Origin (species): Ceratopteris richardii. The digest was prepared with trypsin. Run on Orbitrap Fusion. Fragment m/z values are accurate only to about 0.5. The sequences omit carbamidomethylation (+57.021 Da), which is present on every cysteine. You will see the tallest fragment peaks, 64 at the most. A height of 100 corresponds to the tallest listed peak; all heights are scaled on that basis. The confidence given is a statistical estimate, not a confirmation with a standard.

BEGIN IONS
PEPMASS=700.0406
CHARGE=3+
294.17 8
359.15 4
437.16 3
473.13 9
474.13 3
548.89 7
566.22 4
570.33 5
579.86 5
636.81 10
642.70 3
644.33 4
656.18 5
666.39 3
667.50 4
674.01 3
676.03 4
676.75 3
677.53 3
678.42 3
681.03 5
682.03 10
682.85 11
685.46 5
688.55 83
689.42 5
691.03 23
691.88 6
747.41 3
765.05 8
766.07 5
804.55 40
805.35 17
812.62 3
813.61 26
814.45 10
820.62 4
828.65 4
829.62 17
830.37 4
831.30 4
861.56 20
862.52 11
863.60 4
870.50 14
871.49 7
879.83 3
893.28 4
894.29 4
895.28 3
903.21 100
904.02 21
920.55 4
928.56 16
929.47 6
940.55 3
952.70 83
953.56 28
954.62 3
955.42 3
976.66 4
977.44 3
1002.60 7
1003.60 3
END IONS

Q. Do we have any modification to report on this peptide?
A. No, none to report.

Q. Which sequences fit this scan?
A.
1) GHVFEEIQRPGTPLYNIK - 99%

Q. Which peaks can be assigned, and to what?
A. 747.41: y6 | 1002.60: y9 +PGT | 579.86: y10²⁺ +R | 765.05: y13²⁺ +EIQ | 829.62: y14²⁺ +E | 903.21: y15²⁺ +F | 952.70: y16²⁺ +V | 294.17: b3 +GHV | 570.33: b5 +FE | 940.55: b8 +EIQ | 548.89: b9²⁺ +R | 976.66: b17²⁺ | 1003.60: y9 iso1

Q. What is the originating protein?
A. Tr-type G domain-containing protein (KP509_25G007600, A0A8T2RPT8), residues 753 to 770.

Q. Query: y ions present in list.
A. y6, y9, y10, y13, y14, y15 and y16.

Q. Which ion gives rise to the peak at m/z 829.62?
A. The peak at m/z 829.62 is the ion y14²⁺, which here means the last 14 residues (EEIQRPGTPLYNIK), charge 2+.